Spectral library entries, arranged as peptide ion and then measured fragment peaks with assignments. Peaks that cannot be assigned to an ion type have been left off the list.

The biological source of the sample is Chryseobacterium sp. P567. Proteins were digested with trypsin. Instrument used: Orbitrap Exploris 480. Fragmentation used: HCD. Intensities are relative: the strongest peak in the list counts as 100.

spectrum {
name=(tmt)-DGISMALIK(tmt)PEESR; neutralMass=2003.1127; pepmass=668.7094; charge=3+
Ion m/z | Rel. Int. | ion
112.087 | 8 | imm(R-NH3)
158.092 | 9 | y1-NH3
175.119 | 44 | y1
227.102 | 8 | internal PE
230.170 | 82 | whole tag
262.151 | 100 | y2
345.198 | 25 | b1
356.144 | 8 | internal PEE
391.194 | 18 | y3
402.218 | 16 | b2
487.308 | 18 | a3
487.777 | 12 | y6(2+)
515.302 | 22 | b3
544.318 | 11 | y7(2+)
584.319 | 8 | b4-H2O
600.262 | 14 | y5-NH3
602.333 | 32 | b4
617.289 | 68 | y5
662.707 | 8 | p-H2O(3+)
663.043 | 16 | p-H2O(3+) M+1
694.422 | 65 | b9(2+)
733.375 | 26 | b5
745.417 | 11 | y11(2+)
745.917 | 15 | y11(2+) M+1
804.411 | 44 | b6
807.470 | 14 | b11(2+)
807.972 | 15 | b11(2+) M+1
830.467 | 21 | y13(2+)
830.969 | 24 | y13(2+) M+1
871.991 | 28 | b12(2+)
872.492 | 40 | b12(2+) M+1
917.495 | 39 | b7
957.519 | 7 | y6-NH3
974.546 | 23 | y6
1030.579 | 16 | b8
1087.632 | 17 | y7
1200.717 | 8 | y8
1271.753 | 7 | y9
}
Certainty: near certain